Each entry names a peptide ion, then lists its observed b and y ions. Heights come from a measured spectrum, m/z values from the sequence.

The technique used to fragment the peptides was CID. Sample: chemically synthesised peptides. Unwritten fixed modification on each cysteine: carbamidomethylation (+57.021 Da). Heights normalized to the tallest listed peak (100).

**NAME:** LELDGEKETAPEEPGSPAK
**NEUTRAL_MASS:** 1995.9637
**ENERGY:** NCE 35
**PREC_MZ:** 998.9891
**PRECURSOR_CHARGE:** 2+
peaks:
315.203 / 6 y3
356.218 / 1 b3
402.235 / 2 y4
456.227 / 1 y9²⁺
459.256 / 1 y5
471.245 / 6 b4
508.251 / 1 b9²⁺
528.266 / 1 b5
542.269 / 1 y11²⁺
543.769 / 2 b10²⁺
556.309 / 42 y6
592.296 / 1 b11²⁺
657.309 / 7 b6
670.838 / 2 y13²⁺
685.352 / 10 y7
721.338 / 1 b13²⁺
763.870 / 28 y15²⁺
785.404 / 9 b7
798.375 / 4 b15²⁺
814.394 / 4 y8
821.384 / 6 y16²⁺
841.891 / 1 b16²⁺
877.926 / 21 y17²⁺
890.418 / 2 b17²⁺
911.447 / 100 y9
914.447 / 13 b8
925.936 / 5 b18²⁺
982.484 / 28 y10
1015.494 / 7 b9
1083.532 / 23 y11
1086.531 / 46 b10
1183.584 / 1 b11
1212.574 / 25 y12
1312.627 / 7 b12
1340.669 / 18 y13
1441.669 / 33 b13
1469.712 / 2 y14
1526.733 / 5 y15
1538.722 / 1 b14
1595.744 / 2 b15
1641.760 / 2 y16
1682.776 / 8 b16
1850.865 / 1 b18
END

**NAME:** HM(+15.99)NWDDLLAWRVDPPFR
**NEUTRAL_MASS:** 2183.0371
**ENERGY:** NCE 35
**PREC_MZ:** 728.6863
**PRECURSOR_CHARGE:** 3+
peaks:
285.102 / 2 b2
322.187 / 1 y2
399.145 / 1 b3
408.142 / 1 b6²⁺
419.240 / 1 y3
464.685 / 1 b7²⁺
516.293 / 100 y4
521.227 / 1 b8²⁺
536.788 / 1 y8²⁺
572.307 / 1 y9²⁺
585.224 / 1 b4
631.320 / 1 y5
685.391 / 6 y11²⁺
700.251 / 5 b5
742.904 / 2 y12²⁺
777.370 / 1 b12²⁺
800.418 / 1 y13²⁺
815.278 / 5 b6
834.883 / 99 b13²⁺
883.409 / 1 b14²⁺
886.489 / 1 y7
893.457 / 1 y14²⁺
928.362 / 1 b7
931.936 / 1 b15²⁺
950.479 / 11 y15²⁺
1023.996 / 5 y16²⁺
1041.446 / 1 b8
1072.569 / 1 y8
1112.483 / 1 b9
1143.606 / 1 y9
1298.562 / 1 b10
1668.759 / 1 b13
END

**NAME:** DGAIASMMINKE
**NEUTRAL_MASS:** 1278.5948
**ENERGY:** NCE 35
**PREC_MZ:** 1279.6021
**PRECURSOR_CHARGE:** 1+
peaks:
357.177 / 1 b4
390.198 / 1 y3
428.214 / 1 b5
503.282 / 7 y4
515.246 / 1 b6
634.323 / 2 y5
646.286 / 5 b7
765.363 / 1 y6
777.327 / 3 b8
852.395 / 1 y7
890.411 / 33 b9
923.432 / 1 y8
1004.454 / 100 b10
1036.517 / 1 y9
1107.554 / 1 y10
1132.549 / 25 b11
1164.575 / 1 y11
END

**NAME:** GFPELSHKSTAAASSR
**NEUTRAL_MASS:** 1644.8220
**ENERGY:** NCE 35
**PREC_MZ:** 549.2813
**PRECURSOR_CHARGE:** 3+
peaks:
175.095 / 1 y3²⁺
175.119 / 1 y1
205.097 / 4 b2
246.132 / 1 y5²⁺
262.151 / 1 y2
281.651 / 1 y6²⁺
302.150 / 1 b3
332.175 / 1 y7²⁺
349.183 / 3 y3
375.691 / 1 y8²⁺
420.220 / 8 y4
431.193 / 2 b4
439.738 / 5 y9²⁺
448.735 / 3 b8²⁺
491.257 / 11 y5
492.251 / 9 b9²⁺
508.268 / 3 y10²⁺
542.775 / 6 b10²⁺
544.277 / 1 b5
551.784 / 1 y11²⁺
562.294 / 8 y6
578.293 / 6 b11²⁺
608.326 / 11 y12²⁺
613.812 / 4 b12²⁺
631.309 / 1 b6
649.330 / 3 b13²⁺
663.342 / 6 y7
672.847 / 9 y13²⁺
692.846 / 3 b14²⁺
721.373 / 100 y14²⁺
736.362 / 1 b15²⁺
750.374 / 7 y8
768.367 / 1 b7
878.469 / 1 y9
896.462 / 2 b8
983.495 / 1 b9
1015.528 / 1 y10
1084.542 / 1 b10
1226.616 / 1 b12
END

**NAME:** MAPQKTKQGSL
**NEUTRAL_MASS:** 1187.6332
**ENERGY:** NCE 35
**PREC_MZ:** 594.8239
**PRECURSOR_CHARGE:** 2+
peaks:
203.085 / 1 b2
219.134 / 1 y2
266.658 / 1 y5²⁺
276.155 / 1 y3
300.138 / 1 b3
317.182 / 1 y6²⁺
329.173 / 1 b6²⁺
393.221 / 1 b7²⁺
404.214 / 1 y4
428.196 / 8 b4
445.259 / 1 y8²⁺
457.250 / 1 b8²⁺
485.761 / 1 b9²⁺
493.785 / 100 y9²⁺
529.277 / 7 b10²⁺
529.304 / 7 y10²⁺
532.309 / 2 y5
556.291 / 1 b5
633.357 / 5 y6
657.339 / 1 b6
761.452 / 5 y7
785.434 / 2 b7
889.510 / 1 y8
913.492 / 1 b8
970.514 / 1 b9
986.563 / 4 y9
1057.546 / 1 b10
1057.600 / 1 y10
END

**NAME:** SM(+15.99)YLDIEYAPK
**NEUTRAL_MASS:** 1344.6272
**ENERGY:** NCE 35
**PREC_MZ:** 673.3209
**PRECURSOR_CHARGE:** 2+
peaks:
235.075 / 17 b2
244.166 / 13 y2
304.158 / 1 y5²⁺
315.203 / 13 y3
398.138 / 24 b3
478.266 / 14 y4
511.222 / 16 b4
556.287 / 1 y9²⁺
607.309 / 25 y5
626.249 / 11 b5
629.805 / 5 y10²⁺
720.393 / 15 y6
739.333 / 12 b6
835.420 / 60 y7
868.376 / 8 b7
948.504 / 40 y8
1031.439 / 17 b8
1102.476 / 33 b9
1111.567 / 100 y9
1199.529 / 1 b10
END

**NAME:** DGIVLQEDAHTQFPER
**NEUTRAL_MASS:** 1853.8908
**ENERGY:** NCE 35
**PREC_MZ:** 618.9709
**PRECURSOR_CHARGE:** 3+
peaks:
175.119 / 1 y1
201.111 / 2 y3²⁺
286.140 / 22 b3
385.208 / 15 b4
389.198 / 1 y6²⁺
401.214 / 6 y3
457.728 / 3 y7²⁺
493.246 / 8 y8²⁺
498.292 / 14 b5
548.283 / 10 y4
550.760 / 6 y9²⁺
590.286 / 10 b11²⁺
626.351 / 1 b6
654.315 / 7 b12²⁺
676.341 / 2 y5
679.310 / 45 y11²⁺
727.849 / 3 b13²⁺
735.852 / 100 y12²⁺
755.393 / 2 b7
776.376 / 6 b14²⁺
777.389 / 4 y6
785.386 / 88 y13²⁺
841.928 / 9 y14²⁺
870.420 / 3 b8
870.439 / 3 y15²⁺
914.448 / 1 y7
941.457 / 1 b9
985.485 / 1 y8
1078.516 / 1 b10
1100.512 / 1 y9
1454.691 / 1 b13
END

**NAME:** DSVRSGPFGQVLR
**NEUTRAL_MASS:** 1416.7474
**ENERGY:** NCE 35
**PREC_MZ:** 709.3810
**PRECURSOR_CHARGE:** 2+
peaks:
203.066 / 1 b2
288.203 / 1 y2
302.135 / 1 b3
350.175 / 1 b7²⁺
360.214 / 1 y6²⁺
387.271 / 1 y3
423.709 / 1 b8²⁺
452.220 / 1 b9²⁺
458.236 / 4 b4
515.330 / 1 y4
516.249 / 2 b10²⁺
545.268 / 2 b5
558.817 / 2 y10²⁺
565.783 / 2 b11²⁺
572.352 / 4 y5
602.289 / 2 b6
608.352 / 2 y11²⁺
622.325 / 1 b12²⁺
651.867 / 100 y12²⁺
719.420 / 1 y6
816.473 / 4 y7
846.410 / 3 b8
873.494 / 7 y8
903.432 / 1 b9
960.526 / 13 y9
1031.490 / 3 b10
1116.627 / 1 y10
1130.559 / 3 b11
1215.696 / 2 y11
1243.643 / 5 b12
1302.728 / 1 y12
END

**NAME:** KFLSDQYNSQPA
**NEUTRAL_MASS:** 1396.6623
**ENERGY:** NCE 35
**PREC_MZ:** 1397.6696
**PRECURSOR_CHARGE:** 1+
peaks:
389.255 / 1 b3
402.198 / 1 y4
476.287 / 5 b4
516.241 / 1 y5
591.314 / 18 b5
679.305 / 2 y6
719.372 / 15 b6
807.363 / 16 y7
882.436 / 24 b7
922.390 / 1 y8
996.479 / 14 b8
1009.422 / 2 y9
1083.510 / 24 b9
1122.506 / 1 y10
1211.569 / 100 b10
1269.575 / 1 y11
1308.622 / 2 b11
END

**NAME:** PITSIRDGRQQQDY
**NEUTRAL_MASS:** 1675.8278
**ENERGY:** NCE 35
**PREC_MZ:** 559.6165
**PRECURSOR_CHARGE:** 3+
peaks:
182.081 / 1 y1
211.144 / 4 b2
297.108 / 1 y2
312.192 / 1 b3
334.708 / 1 b6²⁺
392.222 / 1 b7²⁺
399.224 / 1 b4
425.167 / 1 y3
447.707 / 1 y7²⁺
498.783 / 1 b9²⁺
505.220 / 2 y8²⁺
562.812 / 1 b10²⁺
583.271 / 1 y9²⁺
626.841 / 2 b11²⁺
639.813 / 2 y10²⁺
668.409 / 1 b6
683.329 / 7 y11²⁺
690.871 / 3 b12²⁺
733.853 / 100 y12²⁺
748.384 / 11 b13²⁺
783.436 / 1 b7
790.395 / 13 y13²⁺
837.385 / 1 y6
840.457 / 1 b8
894.406 / 2 y7
1009.433 / 1 y8
END

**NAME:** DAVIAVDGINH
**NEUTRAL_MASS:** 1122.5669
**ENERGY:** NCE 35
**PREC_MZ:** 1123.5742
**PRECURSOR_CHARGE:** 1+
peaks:
383.204 / 6 y3
399.224 / 13 b4
440.225 / 100 y4
470.261 / 25 b5
555.252 / 56 y5
569.329 / 35 b6
654.321 / 37 y6
684.356 / 17 b7
725.358 / 59 y7
741.378 / 69 b8
838.442 / 43 y8
854.462 / 58 b9
937.510 / 16 y9
968.505 / 14 b10
1008.547 / 57 y10
END

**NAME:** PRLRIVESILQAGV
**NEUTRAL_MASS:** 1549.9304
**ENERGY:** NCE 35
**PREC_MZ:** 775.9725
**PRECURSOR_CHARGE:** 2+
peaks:
246.145 / 1 y3
254.161 / 3 b2
367.245 / 1 b3
374.203 / 4 y4
432.774 / 8 b7²⁺
476.290 / 5 b8²⁺
487.287 / 4 y5
523.346 / 6 b4
532.832 / 8 b9²⁺
589.374 / 9 b10²⁺
600.372 / 2 y6
649.396 / 2 y12²⁺
653.404 / 53 b11²⁺
687.404 / 6 y7
688.922 / 46 b12²⁺
717.433 / 100 b13²⁺
735.499 / 8 b6
816.446 / 1 y8
864.541 / 14 b7
915.515 / 1 y9
951.573 / 1 b8
1028.599 / 2 y10
1064.657 / 8 b9
1177.742 / 4 b10
1184.700 / 2 y11
1297.784 / 6 y12
1305.800 / 3 b11
1376.837 / 1 b12
1433.859 / 1 b13
1453.885 / 1 y13
END

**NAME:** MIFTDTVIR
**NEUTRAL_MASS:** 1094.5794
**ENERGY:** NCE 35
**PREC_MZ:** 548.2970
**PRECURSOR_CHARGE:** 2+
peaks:
175.119 / 2 y1
245.132 / 25 b2
288.203 / 3 y2
302.177 / 1 y5²⁺
387.271 / 2 y3
392.200 / 7 b3
426.235 / 6 y7²⁺
482.777 / 2 y8²⁺
488.319 / 5 y4
493.248 / 4 b4
603.346 / 8 y5
608.275 / 3 b5
704.394 / 15 y6
709.323 / 1 b6
808.391 / 2 b7
851.462 / 100 y7
921.475 / 3 b8
964.546 / 4 y8
END

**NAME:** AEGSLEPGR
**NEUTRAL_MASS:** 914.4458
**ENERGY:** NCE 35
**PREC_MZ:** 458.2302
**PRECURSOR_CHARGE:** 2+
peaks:
175.119 / 3 y1
201.087 / 36 b2
232.140 / 1 y2
258.108 / 11 b3
286.164 / 2 y5²⁺
329.193 / 95 y3
345.140 / 13 b4
358.190 / 8 y7²⁺
422.712 / 8 y8²⁺
571.320 / 36 y5
587.267 / 27 b6
658.352 / 10 y6
684.320 / 1 b7
715.373 / 100 y7
741.341 / 1 b8
844.416 / 1 y8
END